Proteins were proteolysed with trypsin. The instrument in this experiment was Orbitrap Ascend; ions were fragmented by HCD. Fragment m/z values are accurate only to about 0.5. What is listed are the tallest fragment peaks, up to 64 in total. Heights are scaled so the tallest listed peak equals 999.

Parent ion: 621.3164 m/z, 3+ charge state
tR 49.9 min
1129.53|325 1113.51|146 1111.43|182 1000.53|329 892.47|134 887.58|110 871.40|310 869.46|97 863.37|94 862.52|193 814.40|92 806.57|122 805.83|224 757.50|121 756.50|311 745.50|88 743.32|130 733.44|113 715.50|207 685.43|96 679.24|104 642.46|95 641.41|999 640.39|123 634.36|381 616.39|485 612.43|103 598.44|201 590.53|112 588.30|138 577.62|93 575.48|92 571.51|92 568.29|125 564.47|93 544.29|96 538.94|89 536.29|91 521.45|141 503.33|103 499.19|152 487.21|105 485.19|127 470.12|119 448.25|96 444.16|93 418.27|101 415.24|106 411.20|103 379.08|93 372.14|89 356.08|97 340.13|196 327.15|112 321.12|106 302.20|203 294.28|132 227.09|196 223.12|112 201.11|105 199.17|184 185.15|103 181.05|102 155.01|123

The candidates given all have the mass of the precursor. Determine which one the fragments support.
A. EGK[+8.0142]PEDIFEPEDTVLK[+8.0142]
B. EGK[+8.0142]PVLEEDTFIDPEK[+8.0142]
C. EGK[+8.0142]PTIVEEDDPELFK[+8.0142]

The answer is C, EGK[+8.0142]PTIVEEDDPELFK[+8.0142]. b and y ions matched to peaks: 4 for A, 5 for B and 15 for C.

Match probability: 99%
Annotation: 641.41 = y5, 616.39 = b6-H2O, 634.36 = b6, 1000.53 = y8, 1129.53 = y9, 756.50 = y6, 871.40 = y7, 715.50 = b7-H2O or b13-H2O^2+, 302.20 = y2, 862.52 = b8, 521.45 = b5, 757.50 = y6 isotope, 733.44 = b7, 415.24 = y3, 503.33 = b5-H2O, 544.29 = y4, 642.46 = y5 isotope, 863.37 = b8 isotope